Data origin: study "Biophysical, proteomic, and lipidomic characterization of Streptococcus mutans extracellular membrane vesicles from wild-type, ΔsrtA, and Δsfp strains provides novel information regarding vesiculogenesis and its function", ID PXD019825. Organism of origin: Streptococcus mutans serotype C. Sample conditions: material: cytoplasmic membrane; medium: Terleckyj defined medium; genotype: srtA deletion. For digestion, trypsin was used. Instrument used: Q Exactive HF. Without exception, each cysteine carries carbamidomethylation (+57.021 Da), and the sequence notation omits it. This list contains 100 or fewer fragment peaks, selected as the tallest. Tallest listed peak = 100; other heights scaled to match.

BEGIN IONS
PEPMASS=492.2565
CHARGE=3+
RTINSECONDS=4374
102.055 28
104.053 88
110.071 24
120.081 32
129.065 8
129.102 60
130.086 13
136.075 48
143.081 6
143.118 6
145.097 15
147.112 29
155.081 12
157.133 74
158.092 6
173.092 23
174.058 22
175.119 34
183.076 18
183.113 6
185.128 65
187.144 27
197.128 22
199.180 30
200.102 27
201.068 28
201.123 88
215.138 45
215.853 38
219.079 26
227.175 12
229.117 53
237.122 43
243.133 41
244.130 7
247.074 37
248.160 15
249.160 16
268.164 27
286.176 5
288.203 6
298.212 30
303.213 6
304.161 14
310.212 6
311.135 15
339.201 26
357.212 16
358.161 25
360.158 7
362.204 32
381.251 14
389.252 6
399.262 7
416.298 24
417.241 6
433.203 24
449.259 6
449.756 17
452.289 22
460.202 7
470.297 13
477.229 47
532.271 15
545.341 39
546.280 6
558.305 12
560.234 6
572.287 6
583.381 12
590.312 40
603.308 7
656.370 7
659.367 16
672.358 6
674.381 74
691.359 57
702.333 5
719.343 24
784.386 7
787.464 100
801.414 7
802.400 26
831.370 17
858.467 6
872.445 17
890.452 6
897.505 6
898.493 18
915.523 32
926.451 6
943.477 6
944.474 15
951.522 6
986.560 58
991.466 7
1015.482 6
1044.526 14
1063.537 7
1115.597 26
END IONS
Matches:
1. MDLQ[+0.9840]AQLEELRK [99%]
Modified residues: deamidation on Q4
Molecular formula: C62H107N17O22S
Monoisotopic mass: 1473.7497 Da
Explained intensity: 32%
Bonds covered: 11 of 11
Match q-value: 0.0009
Observed mass: 1473.748 Da
Labelled peaks: [(147.112, "y1"), (303.213, "y2"), (416.298, "y3"), (545.341, "y4"), (674.381, "y5"), (787.464, "y6"), (915.523, "y7"), (986.560, "y8"), (1115.597, "y9"), (558.305, "y9++"), (672.358, "y11++"), (247.074, "b2"), (360.158, "b3"), (560.234, "b5"), (129.102, "y1-H2O"), (130.086, "y1-NH3"), (656.370, "y5-H2O"), (897.505, "y7-H2O"), (898.493, "y7-NH3"), (449.259, "y7-H2O++"), (449.756, "y7-NH3++"), (219.079, "a2"), (358.161, "int DLQ[+0.9840]"), (102.055, "imm. E"), (104.053, "imm. M")]